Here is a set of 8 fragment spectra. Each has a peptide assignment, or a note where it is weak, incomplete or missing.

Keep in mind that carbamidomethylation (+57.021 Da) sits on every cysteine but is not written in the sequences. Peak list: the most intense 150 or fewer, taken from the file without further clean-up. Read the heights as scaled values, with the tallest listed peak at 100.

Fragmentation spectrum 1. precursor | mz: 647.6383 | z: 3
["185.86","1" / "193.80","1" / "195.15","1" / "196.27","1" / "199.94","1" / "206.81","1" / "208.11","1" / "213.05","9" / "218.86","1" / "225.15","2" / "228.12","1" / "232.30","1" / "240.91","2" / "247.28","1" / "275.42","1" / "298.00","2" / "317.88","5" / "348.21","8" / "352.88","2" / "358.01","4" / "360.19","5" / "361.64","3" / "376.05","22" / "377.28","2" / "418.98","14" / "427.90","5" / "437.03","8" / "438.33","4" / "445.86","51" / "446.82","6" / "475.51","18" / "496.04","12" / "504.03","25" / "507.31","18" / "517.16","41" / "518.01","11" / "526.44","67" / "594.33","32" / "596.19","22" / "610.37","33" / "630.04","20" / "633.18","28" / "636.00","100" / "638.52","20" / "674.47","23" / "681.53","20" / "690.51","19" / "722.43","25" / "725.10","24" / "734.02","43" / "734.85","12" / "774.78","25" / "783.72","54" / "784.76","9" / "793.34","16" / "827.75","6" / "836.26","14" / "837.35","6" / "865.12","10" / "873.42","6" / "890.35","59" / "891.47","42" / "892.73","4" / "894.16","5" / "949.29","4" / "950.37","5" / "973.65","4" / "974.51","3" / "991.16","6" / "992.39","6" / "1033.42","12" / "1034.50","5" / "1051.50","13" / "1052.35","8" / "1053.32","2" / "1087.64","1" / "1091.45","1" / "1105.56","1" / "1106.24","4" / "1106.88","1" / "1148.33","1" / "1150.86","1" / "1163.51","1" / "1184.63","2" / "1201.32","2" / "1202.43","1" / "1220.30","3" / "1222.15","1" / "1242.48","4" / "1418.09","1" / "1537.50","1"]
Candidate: (+26.02)-EGYVSHHNTPAQSFANR (prob. 0.90)
Share of listed intensity explained: 62%
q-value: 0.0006
Residues whose order the peaks leave open: A15-R17
Labelled peaks:
360.19: y_3
507.31: y_4
594.33: y_5
722.43: y_6
361.64: y_6(2+)
793.34: y_7
890.35: y_8
445.86: y_8(2+)
496.04: y_9(2+)
1105.56: y_10
1242.48: y_11
690.51: y_12(2+)
734.02: y_13(2+)
783.72: y_14(2+)
865.12: y_15(2+)
596.19: y_16(3+)
213.05: b_2
376.05: b_3
836.26: b_7
418.98: b_7(2+)
950.37: b_8
1051.50: b_9
526.44: b_9(2+)
610.37: b_11(2+)
674.47: b_12(2+)
873.42: y_8-NH3
725.10: y_13-H2O(2+)
1033.42: b_9-H2O
348.21: a_3
475.51: b_8(2+) or b_4
837.35: b_7 M+1
891.47: y_8 M+1
1052.35: b_9 M+1

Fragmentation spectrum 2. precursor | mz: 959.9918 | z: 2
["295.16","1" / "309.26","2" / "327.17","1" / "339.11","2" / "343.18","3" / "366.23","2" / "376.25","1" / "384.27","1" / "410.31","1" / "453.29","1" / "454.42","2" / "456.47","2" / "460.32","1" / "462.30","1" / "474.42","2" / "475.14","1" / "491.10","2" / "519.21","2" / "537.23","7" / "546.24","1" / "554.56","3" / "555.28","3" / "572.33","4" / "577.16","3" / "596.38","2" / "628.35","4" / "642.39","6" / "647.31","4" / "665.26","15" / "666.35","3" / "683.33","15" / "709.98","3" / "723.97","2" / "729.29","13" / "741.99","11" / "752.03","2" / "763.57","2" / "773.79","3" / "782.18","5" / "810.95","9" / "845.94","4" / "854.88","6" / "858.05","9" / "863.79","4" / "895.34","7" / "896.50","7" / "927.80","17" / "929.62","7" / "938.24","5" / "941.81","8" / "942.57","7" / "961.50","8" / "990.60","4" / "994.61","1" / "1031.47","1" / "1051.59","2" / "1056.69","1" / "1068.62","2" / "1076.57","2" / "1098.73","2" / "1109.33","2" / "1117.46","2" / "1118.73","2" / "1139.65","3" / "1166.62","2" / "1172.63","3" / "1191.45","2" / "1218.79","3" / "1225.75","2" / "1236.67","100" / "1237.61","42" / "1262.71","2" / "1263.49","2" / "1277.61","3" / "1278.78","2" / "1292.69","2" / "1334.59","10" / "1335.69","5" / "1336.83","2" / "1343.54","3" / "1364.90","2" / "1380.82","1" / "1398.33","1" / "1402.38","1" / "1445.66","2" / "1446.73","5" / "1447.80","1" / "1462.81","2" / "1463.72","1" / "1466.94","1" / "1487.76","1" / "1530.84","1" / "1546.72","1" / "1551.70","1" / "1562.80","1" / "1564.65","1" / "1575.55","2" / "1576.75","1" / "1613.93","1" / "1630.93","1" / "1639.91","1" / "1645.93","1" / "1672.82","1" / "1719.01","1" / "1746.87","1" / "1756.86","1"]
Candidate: (+26.02)-ADSGPTQPPLSLSPAPETK (prob. 0.85)
Share of listed intensity explained: 50%
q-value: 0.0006
Residues whose order the peaks leave open: A1-G4, P5-T6, P9-L10, S11-L12, P14-A15, P16-K19
Labelled peaks:
474.42: y_4
642.39: y_6
729.29: y_7
929.62: y_9
1139.65: y_11
1236.67: y_12
1364.90: y_13
782.18: y_15(2+)
555.28: b_6
683.33: b_7
990.60: b_10
1277.61: b_13
1445.66: b_15
1218.79: y_12-H2O
537.23: b_6-H2O
665.26: b_7-H2O
1172.63: b_12-H2O
1237.61: y_12 M+1
1278.78: b_13 M+1

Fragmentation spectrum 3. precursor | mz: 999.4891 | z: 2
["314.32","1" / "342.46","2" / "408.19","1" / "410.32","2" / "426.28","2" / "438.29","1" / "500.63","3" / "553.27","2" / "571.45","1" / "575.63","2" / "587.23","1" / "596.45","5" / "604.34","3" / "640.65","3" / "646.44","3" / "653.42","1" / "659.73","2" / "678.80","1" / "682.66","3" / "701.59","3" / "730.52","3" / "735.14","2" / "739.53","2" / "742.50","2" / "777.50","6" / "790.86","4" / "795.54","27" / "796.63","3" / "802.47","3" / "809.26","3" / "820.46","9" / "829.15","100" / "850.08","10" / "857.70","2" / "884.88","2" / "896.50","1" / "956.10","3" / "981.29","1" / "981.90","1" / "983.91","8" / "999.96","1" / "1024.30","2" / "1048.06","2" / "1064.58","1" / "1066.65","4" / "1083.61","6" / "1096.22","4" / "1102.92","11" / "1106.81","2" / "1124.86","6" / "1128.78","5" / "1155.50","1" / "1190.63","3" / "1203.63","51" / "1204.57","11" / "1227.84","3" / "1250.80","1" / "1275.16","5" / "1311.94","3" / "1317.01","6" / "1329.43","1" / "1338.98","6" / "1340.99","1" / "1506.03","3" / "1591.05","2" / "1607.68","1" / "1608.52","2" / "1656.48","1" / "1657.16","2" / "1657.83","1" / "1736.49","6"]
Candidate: (+42.01)-DAIPENLPPLTADFAEDK (prob. 0.40)
Labelled peaks:
1106.81: y_10
1203.63: y_11
829.15: y_15(2+)
682.66: b_6
1102.92: b_10
795.54: b_7 or y_7
1204.57: y_11 M+1

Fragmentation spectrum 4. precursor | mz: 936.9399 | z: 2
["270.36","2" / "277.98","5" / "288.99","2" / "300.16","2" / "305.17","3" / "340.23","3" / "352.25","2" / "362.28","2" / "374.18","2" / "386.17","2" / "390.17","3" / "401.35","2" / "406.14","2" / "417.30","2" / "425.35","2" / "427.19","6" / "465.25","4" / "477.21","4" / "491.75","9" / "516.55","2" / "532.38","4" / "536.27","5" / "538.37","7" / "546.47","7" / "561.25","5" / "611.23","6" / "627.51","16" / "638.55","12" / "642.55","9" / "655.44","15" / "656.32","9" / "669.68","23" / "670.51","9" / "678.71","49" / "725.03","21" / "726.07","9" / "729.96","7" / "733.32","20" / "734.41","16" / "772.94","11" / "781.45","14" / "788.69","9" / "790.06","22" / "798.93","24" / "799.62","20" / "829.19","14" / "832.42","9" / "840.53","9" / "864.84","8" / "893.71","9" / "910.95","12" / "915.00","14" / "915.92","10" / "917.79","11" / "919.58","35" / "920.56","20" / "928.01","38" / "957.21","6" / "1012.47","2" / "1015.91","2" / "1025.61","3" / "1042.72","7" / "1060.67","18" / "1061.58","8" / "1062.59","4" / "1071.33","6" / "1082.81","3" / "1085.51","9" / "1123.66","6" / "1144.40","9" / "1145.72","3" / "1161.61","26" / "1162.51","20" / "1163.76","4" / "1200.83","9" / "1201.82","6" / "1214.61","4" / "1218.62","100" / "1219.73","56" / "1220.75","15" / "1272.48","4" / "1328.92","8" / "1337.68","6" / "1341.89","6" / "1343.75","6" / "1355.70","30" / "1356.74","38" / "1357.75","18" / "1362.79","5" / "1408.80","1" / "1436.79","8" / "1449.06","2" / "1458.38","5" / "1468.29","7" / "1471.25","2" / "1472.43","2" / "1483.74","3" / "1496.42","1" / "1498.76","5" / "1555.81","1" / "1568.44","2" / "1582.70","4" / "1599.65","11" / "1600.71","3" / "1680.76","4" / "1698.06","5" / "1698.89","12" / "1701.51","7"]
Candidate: FELQHGTE(+14.02)EQQEEVR (prob. 0.70) / FELQHGTEE(+14.02)QQEEVR (prob. 0.10)
Localization is not certain.
Labelled peaks (first sequence):
532.38: y_4
1060.67: y_8
1161.61: y_9
1218.62: y_10
1355.70: y_11
678.71: y_11(2+)
1483.74: y_12
798.93: y_13(2+)
390.17: b_3
655.44: b_5
1085.51: b_9
1599.65: b_13
1698.89: b_14
1337.68: y_11-H2O
790.06: y_13-H2O(2+)
1582.70: b_13-NH3
1680.76: b_14-H2O
362.28: a_3
928.01: precursor-H2O(2+)
1061.58: y_8 M+1
1162.51: y_9 M+1
1219.73: y_10 M+1
1600.71: b_13 M+1

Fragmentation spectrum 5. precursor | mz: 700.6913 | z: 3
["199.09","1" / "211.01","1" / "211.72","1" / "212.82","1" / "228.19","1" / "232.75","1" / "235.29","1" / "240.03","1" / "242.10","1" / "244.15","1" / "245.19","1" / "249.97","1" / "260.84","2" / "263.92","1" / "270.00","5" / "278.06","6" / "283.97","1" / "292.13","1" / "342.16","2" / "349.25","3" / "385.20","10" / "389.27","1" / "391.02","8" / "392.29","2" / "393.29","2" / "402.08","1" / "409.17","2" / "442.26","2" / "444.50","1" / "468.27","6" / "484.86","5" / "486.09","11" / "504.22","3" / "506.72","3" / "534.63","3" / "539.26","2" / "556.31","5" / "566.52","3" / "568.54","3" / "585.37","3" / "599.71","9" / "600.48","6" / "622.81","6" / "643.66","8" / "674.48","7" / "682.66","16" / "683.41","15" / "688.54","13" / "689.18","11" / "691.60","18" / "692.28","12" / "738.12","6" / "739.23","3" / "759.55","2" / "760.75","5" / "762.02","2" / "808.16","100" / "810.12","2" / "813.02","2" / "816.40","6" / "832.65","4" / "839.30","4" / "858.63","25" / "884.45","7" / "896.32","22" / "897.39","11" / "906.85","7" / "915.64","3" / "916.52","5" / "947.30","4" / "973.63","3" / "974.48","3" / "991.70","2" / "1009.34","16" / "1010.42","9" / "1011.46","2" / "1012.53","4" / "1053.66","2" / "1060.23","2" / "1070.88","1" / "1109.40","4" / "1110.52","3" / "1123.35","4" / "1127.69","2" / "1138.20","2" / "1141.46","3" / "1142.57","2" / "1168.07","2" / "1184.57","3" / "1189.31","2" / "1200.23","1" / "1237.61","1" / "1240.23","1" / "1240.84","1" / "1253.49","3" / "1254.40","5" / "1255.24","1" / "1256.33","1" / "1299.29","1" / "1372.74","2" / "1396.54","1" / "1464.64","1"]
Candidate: (+26.02)-AGDDTPVGYSVPIKPLDSSR (prob. 0.85)
Share of listed intensity explained: 41%
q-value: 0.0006
Residues whose order the peaks leave open: A1-G2, P6-V7, G8-Y9, S10-V11, I13-K14, P15-D17, S18-R20
Labelled peaks:
349.25: y_3
674.48: y_6
915.64: y_8
1012.53: y_9
599.71: y_11(2+)
808.16: y_15(2+)
858.63: y_16(2+)
973.63: y_18(2+)
270.00: b_3
385.20: b_4
682.66: b_7
643.66: y_18-H2O(3+)
468.27: b_5-H2O
884.45: b_9-H2O
486.09: b_5 or b_10-H2O(2+)

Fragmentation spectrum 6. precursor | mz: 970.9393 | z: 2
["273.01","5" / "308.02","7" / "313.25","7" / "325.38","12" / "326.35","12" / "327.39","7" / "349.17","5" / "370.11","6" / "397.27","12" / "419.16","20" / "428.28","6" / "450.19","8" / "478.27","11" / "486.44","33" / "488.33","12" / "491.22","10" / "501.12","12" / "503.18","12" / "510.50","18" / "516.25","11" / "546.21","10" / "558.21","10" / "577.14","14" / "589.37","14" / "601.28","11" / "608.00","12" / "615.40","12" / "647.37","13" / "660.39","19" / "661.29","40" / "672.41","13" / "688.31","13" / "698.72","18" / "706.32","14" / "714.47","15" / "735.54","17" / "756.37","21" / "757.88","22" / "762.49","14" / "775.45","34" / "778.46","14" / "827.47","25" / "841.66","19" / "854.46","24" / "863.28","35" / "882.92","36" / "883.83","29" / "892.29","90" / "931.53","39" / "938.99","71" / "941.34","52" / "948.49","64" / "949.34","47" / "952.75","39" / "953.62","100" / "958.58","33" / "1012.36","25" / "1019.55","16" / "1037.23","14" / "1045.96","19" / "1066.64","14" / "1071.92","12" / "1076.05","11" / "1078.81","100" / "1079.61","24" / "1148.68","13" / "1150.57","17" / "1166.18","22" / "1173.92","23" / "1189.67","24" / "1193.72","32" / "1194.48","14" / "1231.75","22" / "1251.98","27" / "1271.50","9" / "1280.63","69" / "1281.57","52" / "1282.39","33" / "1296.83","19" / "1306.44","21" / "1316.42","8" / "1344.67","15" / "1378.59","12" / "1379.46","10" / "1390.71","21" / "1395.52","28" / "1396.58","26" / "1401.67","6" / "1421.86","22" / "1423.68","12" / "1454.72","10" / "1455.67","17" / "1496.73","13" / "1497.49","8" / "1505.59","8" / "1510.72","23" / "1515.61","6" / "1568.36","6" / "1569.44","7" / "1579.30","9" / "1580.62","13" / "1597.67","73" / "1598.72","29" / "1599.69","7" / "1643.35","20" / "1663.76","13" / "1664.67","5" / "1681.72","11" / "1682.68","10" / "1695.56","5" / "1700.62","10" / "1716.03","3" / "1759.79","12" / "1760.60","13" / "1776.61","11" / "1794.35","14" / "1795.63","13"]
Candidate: GTGQSDDSDIW(+3.99)DDTALIK (prob. 0.90)
Share of listed intensity explained: 25%
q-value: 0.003
Residues whose order the peaks leave open: G1-T2, G3-Q4, I10-W11, D13-L16, I17-K18
Labelled peaks:
660.39: y_6
775.45: y_7
1078.81: y_9
1193.72: y_10
1280.63: y_11
1510.72: y_13
1597.67: y_14
892.29: y_16(2+)
546.21: b_6
661.29: b_7
863.28: b_9
1681.72: b_16
1663.76: b_16-H2O
1378.59: b_13-H2O or y_12-NH3
1598.72: y_14 M+1
1682.68: b_16 M+1

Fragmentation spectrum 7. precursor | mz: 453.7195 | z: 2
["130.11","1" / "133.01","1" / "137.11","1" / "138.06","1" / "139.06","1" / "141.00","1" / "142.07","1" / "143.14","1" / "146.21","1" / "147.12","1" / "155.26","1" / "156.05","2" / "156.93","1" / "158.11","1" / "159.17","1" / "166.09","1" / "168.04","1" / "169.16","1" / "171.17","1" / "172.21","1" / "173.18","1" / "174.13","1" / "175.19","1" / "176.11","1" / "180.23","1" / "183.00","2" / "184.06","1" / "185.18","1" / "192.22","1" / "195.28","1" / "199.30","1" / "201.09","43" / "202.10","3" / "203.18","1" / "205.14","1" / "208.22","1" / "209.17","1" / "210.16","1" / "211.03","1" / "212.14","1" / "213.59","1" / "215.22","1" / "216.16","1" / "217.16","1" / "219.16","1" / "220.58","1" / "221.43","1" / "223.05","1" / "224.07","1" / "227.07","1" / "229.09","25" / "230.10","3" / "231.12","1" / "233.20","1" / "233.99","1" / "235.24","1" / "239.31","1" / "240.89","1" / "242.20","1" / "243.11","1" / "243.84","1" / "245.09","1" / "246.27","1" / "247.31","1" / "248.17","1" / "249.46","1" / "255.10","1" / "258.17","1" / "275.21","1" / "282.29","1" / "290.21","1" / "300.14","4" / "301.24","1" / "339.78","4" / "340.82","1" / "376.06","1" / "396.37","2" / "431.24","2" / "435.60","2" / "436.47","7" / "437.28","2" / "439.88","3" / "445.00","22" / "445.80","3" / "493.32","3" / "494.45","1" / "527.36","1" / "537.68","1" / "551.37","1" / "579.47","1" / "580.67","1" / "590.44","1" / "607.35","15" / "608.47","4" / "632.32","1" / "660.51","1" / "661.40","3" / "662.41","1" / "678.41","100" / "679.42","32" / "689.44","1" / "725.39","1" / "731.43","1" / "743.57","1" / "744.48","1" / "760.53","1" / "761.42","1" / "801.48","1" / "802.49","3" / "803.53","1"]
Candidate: DIANW(+31.99)QK (prob. 0.90)
Share of listed intensity explained: 82%
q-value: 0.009
Residues whose order the peaks leave open: D1-I2, W5-K7
Labelled peaks:
493.32: y_3
607.35: y_4
678.41: y_5
339.78: y_5(2+)
229.09: b_2
300.14: b_3
661.40: y_5-NH3
201.09: a_2
445.00: precursor-H2O(2+)
494.45: y_3 M+1
608.47: y_4 M+1
662.41: y_5-NH3 M+1
679.42: y_5 M+1

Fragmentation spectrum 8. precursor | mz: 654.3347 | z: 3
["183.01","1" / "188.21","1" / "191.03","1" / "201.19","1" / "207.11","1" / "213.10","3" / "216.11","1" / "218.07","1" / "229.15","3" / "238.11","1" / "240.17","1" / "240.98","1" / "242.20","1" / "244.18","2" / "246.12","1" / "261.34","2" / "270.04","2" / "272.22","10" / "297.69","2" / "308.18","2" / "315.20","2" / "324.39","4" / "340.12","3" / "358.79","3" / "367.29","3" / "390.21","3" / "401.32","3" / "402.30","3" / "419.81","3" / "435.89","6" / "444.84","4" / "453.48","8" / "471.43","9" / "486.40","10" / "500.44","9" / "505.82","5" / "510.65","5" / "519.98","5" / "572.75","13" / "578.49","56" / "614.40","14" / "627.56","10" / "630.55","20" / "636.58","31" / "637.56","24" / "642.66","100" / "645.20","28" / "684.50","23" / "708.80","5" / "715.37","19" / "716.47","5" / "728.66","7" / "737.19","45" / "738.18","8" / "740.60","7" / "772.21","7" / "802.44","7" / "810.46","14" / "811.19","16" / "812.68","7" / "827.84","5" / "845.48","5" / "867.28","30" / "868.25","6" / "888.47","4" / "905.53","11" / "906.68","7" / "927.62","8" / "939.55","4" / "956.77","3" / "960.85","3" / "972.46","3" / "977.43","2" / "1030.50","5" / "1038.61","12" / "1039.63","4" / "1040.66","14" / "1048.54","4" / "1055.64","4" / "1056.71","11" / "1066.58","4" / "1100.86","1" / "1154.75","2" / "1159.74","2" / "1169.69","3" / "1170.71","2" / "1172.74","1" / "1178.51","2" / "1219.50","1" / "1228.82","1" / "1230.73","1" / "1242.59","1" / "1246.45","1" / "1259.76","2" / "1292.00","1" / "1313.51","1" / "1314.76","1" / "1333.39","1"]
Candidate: EVIM(+15.99)GRPGTVW(+3.99)TNVEPR (prob. 0.90)
Share of listed intensity explained: 42%
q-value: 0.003
Residues whose order the peaks leave open: E1-V2, G5-R6, P7-V10, P16-R17
Labelled peaks:
272.22: y_2
401.32: y_3
500.44: y_4
614.40: y_5
715.37: y_6
905.53: y_7
453.48: y_7(2+)
630.55: y_11(2+)
737.19: y_13(2+)
810.46: y_14(2+)
867.28: y_15(2+)
578.49: y_15(3+)
229.15: b_2
1056.71: b_10
845.48: b_15(2+)
888.47: y_7-NH3
684.50: b_6-H2O
419.81: b_8-H2O(2+)
939.55: b_9-H2O
1038.61: b_10-H2O
716.47: y_6 M+1
906.68: y_7 M+1

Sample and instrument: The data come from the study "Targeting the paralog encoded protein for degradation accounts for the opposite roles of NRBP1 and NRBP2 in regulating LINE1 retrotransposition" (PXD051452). The sample was prepared from Homo sapiens. The protease here was trypsin. The fragment scans are low resolution (about ±0.5 m/z).